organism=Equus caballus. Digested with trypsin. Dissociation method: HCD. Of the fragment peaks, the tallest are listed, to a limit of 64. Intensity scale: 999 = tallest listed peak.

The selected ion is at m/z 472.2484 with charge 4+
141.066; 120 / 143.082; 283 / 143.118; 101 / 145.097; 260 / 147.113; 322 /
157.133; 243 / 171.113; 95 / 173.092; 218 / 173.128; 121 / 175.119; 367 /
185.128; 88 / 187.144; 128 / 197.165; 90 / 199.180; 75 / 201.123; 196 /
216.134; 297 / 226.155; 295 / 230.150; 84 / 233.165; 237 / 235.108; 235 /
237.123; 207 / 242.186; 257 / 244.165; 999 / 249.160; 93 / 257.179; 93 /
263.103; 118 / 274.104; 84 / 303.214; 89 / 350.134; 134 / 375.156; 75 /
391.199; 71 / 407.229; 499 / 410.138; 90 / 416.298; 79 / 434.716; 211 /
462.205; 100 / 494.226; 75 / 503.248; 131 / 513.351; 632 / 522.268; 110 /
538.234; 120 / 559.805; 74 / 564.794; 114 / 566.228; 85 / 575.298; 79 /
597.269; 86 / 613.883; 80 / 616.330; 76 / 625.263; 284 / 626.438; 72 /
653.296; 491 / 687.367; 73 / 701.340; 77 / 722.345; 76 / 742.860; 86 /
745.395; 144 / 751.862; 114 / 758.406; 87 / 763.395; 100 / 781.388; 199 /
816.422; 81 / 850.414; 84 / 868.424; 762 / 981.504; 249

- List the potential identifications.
  #1 AALKTASDFISKMDYPK [secure, 99%]

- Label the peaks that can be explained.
  143.082 is b2, 145.097 is internal TA-28, 147.113 is y1, 157.133 is internal AL-28, 173.092 is internal TA, 173.128 is internal IS-28, 185.128 is internal AL, 201.123 is internal IS, 216.134 is internal SK, 226.155 is y2-18, 230.150 is internal KT, 235.108 is internal DF-28, 242.186 is internal LK, 244.165 is y2, 263.103 is internal DF, 274.104 is internal ASD, 350.134 is internal SDF, 391.199 is y6^2, 407.229 is y3, 410.138 is internal MDY, 434.716 is y7^2, 462.205 is internal SKMD, 538.234 is internal KMDY, 564.794 is y9^2, 653.296 is y5, 701.340 is y12^2, 742.860 is y13-18^2, 751.862 is y13^2, 758.406 is b8, 781.388 is y6, 850.414 is y7-18, 868.424 is y7, 981.504 is y8

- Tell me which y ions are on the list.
  y1, y2, y3, y5, y6, y7, y8, y9, y12 and y13.

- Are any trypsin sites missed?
  Missed sites: 2, after K4 and K12.

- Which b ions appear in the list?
  b2 and b8.